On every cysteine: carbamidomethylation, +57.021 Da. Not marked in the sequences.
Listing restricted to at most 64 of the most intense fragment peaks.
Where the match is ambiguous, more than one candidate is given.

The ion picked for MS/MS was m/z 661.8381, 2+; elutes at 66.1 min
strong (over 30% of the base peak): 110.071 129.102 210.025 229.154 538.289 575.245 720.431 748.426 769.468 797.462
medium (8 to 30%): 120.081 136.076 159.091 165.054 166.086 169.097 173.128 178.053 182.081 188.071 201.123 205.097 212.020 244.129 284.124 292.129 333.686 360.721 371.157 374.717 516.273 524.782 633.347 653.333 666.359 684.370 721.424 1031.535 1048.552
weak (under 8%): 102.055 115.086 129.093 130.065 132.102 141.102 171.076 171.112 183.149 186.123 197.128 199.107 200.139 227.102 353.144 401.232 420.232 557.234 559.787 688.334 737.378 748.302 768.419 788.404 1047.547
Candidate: RMIHPIPADSW
Certainty: 99%
PTMs: none
Chemical formula: C60H91N17O15S
Precursor mass error: +1.1 ppm
Explained intensity: 37%
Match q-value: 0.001
From protein: Ephexin-1 (NGEF, Q8N5V2)
Residues: 158-168
Taxon: Homo sapiens
Measured neutral mass: 1321.662 Da
Stretches of unproven order: R1-I3, P7-D9
Ion assignments: 110.071 [Imm-H] | 159.091 [Imm-W] | 205.097 [y1] | 284.124 [internal-PAD] | 292.129 [y2] | 371.157 [internal-PADS] | 374.717 [b6(2+)] | 401.232 [b3] | 516.273 [b9(2+)] | 538.289 [b4] | 557.234 [y5-H2O] | 559.787 [b10(2+)] | 575.245 [y5] | 688.334 [y6] | 720.431 [a6] | 748.426 [b6] | 1031.535 [b9]

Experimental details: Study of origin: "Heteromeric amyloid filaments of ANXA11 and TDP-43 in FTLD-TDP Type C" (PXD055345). The sample material stems from Homo sapiens. The protease used was chymotrypsin. Setup: Q Exactive Plus, HCD.